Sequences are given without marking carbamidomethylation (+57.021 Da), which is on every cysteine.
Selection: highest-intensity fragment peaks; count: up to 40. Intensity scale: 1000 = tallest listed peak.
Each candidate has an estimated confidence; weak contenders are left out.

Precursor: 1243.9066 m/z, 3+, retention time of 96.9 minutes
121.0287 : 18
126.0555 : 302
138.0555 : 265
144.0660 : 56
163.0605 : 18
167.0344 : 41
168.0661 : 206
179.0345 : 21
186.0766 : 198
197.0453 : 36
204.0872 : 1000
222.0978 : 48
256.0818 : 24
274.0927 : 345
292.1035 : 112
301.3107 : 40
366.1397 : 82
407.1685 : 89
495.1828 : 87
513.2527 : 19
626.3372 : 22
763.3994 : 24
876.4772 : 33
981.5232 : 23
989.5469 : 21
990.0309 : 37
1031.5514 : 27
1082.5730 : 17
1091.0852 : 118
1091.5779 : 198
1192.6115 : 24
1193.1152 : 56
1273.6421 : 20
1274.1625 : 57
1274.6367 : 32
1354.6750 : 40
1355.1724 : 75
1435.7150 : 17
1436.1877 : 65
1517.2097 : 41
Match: NSFN[+1751.6242]ISNLLVLHLSHNR
Match probability: 0.90
PTMs: an N-glycan of composition HexNAc4Hex4NeuAc1 on N4
Calculated monoisotopic mass: 3728.6786 Da
Precursor error: +5.2 ppm
Backbone bonds with an ion: 4 of 16
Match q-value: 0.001
Protein match: Prolargin (PRELP, P51888)
Precursor neutral mass: 3728.698 Da
Assignments: 513.2527: y4, 626.3372: y5, 763.3994: y6, 876.4772: y7, 138.0555: oxonium HexNAc fragment, 144.0660: oxonium HexNAc fragment, 168.0661: oxonium HexNAc-2H2O, 186.0766: oxonium HexNAc-H2O, 204.0872: oxonium HexNAc, 274.0927: oxonium NeuAc-H2O, 292.1035: oxonium NeuAc, 366.1397: oxonium HexHexNAc, 989.5469: Y0^2, 1091.0852: Y1^2, 1192.6115: Y2^2, 1273.6421: Y3^2, 1354.6750: Y4^2, 1435.7150: Y5^2, 1091.5779: Y1^2 13C, 1193.1152: Y2^2 13C, 1355.1724: Y4^2 13C

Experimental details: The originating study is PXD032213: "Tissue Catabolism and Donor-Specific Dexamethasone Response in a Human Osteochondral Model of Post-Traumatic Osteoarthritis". Derived from Homo sapiens. Cleavage enzyme: trypsin. Instrument: Q Exactive HF-X, HCD.